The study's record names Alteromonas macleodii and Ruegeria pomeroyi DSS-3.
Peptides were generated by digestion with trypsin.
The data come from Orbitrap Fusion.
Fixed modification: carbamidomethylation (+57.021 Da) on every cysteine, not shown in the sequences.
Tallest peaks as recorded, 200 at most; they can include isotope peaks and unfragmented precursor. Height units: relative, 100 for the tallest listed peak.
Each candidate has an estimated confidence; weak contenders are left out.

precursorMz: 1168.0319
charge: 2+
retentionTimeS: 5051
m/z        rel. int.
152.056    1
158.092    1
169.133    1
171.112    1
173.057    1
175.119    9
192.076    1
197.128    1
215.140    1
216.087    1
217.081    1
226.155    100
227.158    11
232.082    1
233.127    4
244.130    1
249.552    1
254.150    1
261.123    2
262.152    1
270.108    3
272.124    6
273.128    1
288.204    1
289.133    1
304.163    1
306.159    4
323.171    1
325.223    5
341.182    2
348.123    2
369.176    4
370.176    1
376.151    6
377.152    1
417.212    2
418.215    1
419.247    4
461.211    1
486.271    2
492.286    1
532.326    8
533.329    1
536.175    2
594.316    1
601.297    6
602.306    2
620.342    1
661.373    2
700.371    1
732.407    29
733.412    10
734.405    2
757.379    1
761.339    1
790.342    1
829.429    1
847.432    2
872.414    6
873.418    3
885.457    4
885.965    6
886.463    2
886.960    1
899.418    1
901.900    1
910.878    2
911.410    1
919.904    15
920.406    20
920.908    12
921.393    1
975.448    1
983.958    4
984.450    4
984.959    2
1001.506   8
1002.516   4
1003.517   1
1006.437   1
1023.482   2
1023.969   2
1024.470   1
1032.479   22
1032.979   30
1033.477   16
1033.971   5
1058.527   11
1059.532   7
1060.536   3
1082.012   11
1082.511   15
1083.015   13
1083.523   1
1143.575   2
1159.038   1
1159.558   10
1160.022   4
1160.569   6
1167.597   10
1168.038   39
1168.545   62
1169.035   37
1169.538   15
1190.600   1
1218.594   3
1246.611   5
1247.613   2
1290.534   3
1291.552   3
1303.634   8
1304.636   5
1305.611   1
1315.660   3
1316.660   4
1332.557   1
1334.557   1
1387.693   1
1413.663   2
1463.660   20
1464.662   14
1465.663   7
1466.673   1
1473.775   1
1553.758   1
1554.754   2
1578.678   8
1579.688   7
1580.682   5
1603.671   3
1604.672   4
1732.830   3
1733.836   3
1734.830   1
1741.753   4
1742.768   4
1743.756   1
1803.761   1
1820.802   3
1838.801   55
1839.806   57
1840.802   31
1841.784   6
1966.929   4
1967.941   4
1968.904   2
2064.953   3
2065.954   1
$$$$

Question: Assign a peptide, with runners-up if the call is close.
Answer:
#1 GDVPKPYDCGSTGPGDAELLMR [0.90]

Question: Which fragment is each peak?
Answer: 175.12 = y1 +R, 306.16 = y2 +M, 419.25 = y3 +L, 532.33 = y4 +L, 661.37 = y5 +E, 732.41 = y6 +A, 847.43 = y7 +D, 1001.51 = y9 +PG, 1058.53 = y10 +G, 1246.61 = y12 +ST, 1303.63 = y13 +G, 1463.66 = y14 +C, 1578.68 = y15 +D, 1741.75 = y16 +Y, 1838.80 = y17 +P, 919.90 = y17++, 983.96 = y18++ +K, 1032.48 = y19++ +P, 1082.01 = y20++ +V, 173.06 = b2 +GD, 272.12 = b3 +V, 369.18 = b4 +P, 757.38 = b7 +KPY, 872.41 = b8 +D, 1334.56 = b13, 1603.67 = b16 +PGD, 1803.76 = b18 +AE, 158.09 = y1-NH3, 289.13 = y2-NH3, 829.43 = y7-H2O, 1820.80 = y17-H2O, 975.45 = y18-NH3++, 1023.48 = y19-H2O++, 1023.97 = y19-NH3++, 244.13 = a3, 341.18 = a4, 1159.04 = precursor-H2O++, 1168.04 = precursor++, 169.13 = internal VP-CO, 197.13 = internal VP, 226.16 = internal PK, 233.13 = internal PY-CO, 261.12 = internal PY, 270.11 = internal PGD, 325.22 = internal VPK, 376.15 = internal PYD, 486.27 = internal PKPY, 601.30 = internal PKPYD, 227.16 = internal PK isotope, 273.13 = b3 isotope, 370.18 = b4 isotope, 377.15 = internal PYD isotope, 533.33 = y4 isotope, 602.31 = internal PKPYD isotope, 733.41 = y6 isotope, 873.42 = b8 isotope, 920.41 = y17++ isotope, 920.91 = y17++ 2nd isotope, 1002.52 = y9 isotope, 1003.52 = y9 2nd isotope, 1024.47 = y19-NH3++ isotope, 1032.98 = y19++ isotope, 1033.48 = y19++ 2nd isotope, 1033.97 = y19++ 3rd isotope, 1059.53 = y10 isotope, 1060.54 = y10 2nd isotope, 1082.51 = y20++ isotope, 1083.02 = y20++ 2nd isotope, 1083.52 = y20++ 3rd isotope, 1168.55 = precursor++ isotope, 1247.61 = y12 isotope, 1304.64 = y13 isotope, 1464.66 = y14 isotope, 1465.66 = y14 2nd isotope, 1466.67 = y14 3rd isotope, 1579.69 = y15 isotope, 1580.68 = y15 2nd isotope, 1604.67 = b16 isotope, 1742.77 = y16 isotope, 1839.81 = y17 isotope, 1840.80 = y17 2nd isotope

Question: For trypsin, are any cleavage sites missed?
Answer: Count: 0.